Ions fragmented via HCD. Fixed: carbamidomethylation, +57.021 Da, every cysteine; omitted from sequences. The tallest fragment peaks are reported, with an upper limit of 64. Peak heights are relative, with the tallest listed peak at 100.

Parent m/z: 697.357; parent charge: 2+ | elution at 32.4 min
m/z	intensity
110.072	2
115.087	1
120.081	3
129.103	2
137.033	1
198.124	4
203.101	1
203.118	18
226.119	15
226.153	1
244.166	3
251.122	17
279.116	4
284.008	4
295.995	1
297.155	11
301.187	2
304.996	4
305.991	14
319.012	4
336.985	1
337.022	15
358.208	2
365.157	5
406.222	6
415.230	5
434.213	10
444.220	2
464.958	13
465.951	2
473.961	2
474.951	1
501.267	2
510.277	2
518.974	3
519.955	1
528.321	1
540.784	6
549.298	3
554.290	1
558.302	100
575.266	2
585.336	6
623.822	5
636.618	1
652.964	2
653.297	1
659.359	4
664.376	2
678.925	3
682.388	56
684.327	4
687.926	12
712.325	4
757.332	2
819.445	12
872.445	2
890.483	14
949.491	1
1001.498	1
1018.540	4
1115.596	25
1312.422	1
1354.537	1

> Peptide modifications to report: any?
No, none to report.

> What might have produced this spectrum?
FMPQAHPGLGGGPK, very high

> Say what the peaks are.
y2 (244.166) | y3 (301.187) | y4 (358.208) | y5 (415.230) | y7 (585.336) | y8 (682.388) | y9 (819.445) | y10 (890.483) | y11 (1018.540) | y12 (1115.596) | y12²⁺ (558.302) | y13²⁺ (623.822) | b2 (279.116) | b5 (575.266) | b6 (712.325) | y1-H2O (129.103) | y2-H2O (226.153) | y11-NH3²⁺ (501.267) | a2 (251.122) | a6 (684.327) | int(PQ-CO) (198.124) | int(PQ) (226.119) | int(PQA) (297.155) | int(PQAH) (434.213) | immonium H (110.072) | immonium F (120.081)

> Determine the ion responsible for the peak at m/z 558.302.
Ion y12²⁺ is the peak at m/z 558.302: the last 12 residues (PQAHPGLGGGPK), charge 2+.

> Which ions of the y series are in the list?
y2, y3, y4, y5, y7, y8, y9, y10, y11, y12 and y13.

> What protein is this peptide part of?
Transcription factor Gibbin (AHDC1, Q5TGY3), residues 1569 to 1582.

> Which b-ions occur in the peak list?
b2, b5 and b6.